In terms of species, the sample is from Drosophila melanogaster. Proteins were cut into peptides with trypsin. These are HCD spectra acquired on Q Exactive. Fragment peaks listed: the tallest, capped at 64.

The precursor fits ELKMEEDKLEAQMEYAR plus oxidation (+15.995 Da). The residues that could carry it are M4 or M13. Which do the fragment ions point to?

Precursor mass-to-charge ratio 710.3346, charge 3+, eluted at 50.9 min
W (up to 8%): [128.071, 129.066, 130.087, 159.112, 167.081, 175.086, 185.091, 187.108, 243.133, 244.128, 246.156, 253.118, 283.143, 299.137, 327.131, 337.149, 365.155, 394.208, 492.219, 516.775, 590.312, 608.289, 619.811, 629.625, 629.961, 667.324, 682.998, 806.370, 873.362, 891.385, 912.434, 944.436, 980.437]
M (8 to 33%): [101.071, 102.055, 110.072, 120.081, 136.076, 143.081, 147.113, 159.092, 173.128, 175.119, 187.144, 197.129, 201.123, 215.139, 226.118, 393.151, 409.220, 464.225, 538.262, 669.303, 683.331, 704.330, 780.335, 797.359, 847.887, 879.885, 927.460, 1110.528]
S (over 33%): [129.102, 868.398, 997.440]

y5 at 669.303, y7 at 868.398 and y8 at 997.440 will fit M4 but will not fit M13. Site = M4; peptide = ELKM(ox)EEDKLEAQMEYAR.

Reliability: almost certain
Fragment matches:
- 868.398: y7
- 997.440: y8
- 215.139: a2
- 669.303: y5
- 797.359: y6
- 136.076: immonium Y
- 538.262: y4
- 175.119: y1
- 1110.528: y9
- 409.220: y3
- 780.335: y6-NH3
- 102.055: a1
- 847.887: y14-CH4SO 2+
- 704.330: precursor-H2O 3+
- 879.885: y14 2+
- 101.071: immonium Q
- 243.133: b2
- 629.961: y15 3+ 13C
- 667.324: y16 3+
- 244.128: DK internal
- 806.370: y13 2+
- 873.362: b7-H2O
- 629.625: y15 3+
- 246.156: y2
- 891.385: b7
- 619.811: y10 2+